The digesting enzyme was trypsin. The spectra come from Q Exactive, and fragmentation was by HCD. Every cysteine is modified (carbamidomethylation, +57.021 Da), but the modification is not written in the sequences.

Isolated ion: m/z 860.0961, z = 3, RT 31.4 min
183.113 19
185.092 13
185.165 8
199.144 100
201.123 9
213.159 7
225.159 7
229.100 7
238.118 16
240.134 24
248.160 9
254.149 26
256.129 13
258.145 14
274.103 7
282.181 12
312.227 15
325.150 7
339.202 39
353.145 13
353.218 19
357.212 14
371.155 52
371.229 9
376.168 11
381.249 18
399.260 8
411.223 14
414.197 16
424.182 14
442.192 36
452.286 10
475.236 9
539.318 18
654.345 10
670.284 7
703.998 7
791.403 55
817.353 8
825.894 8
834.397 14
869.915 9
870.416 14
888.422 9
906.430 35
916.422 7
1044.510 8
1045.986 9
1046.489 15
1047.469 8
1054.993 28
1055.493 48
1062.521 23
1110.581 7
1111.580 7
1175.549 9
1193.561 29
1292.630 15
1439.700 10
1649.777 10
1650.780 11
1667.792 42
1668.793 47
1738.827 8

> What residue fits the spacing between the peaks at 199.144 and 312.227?
Gap: 113.083 | Match: leucine or isoleucine (L/I) | Residue mass: 113.084

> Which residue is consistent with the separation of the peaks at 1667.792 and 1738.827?
Peak-to-peak difference 71.035; matches alanine (A), residue mass 71.037.

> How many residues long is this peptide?
Length: 24 residues.

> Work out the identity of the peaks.
183.113 IS-H2O internal, 185.092 PS internal, 185.165 VI-CO internal, 199.144 b2, 201.123 IS internal, 213.159 VI internal, 229.100 PM internal, 238.118 SAP-H2O internal, 248.160 y2, 256.129 SAP internal, 274.103 SAD internal, 312.227 b3, 371.155 PSAD internal, 371.229 VISA internal, 376.168 PMF internal, 381.249 b4-H2O, 399.260 b4, 411.223 y3, 442.192 PSADA internal, 452.286 b5-H2O, 475.236 PMFV internal, 539.318 y4, 654.345 y5, 791.403 y6, 834.397 y14^2, 869.915 y15^2, 870.416 y15^2 isotope, 888.422 y7-H2O, 906.430 y7, 1044.510 y9-H2O, 1045.986 y19-H2O^2, 1046.489 y19-H2O^2 isotope, 1054.993 y19^2, 1055.493 y19^2 isotope, 1062.521 y9, 1175.549 y10-H2O, 1193.561 y10, 1292.630 y11, 1439.700 y12, 1649.777 y14-H2O, 1650.780 y14-H2O isotope, 1667.792 y14, 1668.793 y14 isotope, 1738.827 y15

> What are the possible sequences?
#1 VVISAPSADAPMFVMGVN(deam)HDKYTK, confident, 99%

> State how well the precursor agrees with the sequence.
The deviation from the calculated m/z of 860.0942 is +2.2 ppm.

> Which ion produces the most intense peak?
At m/z 199.144 the ion is b2, which denotes the first 2 residues (VV), charge 1+.

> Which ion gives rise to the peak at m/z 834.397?
It is y14^2 at m/z 834.397: the last 14 residues (PMFVMGVNHDKYTK), charge 2+.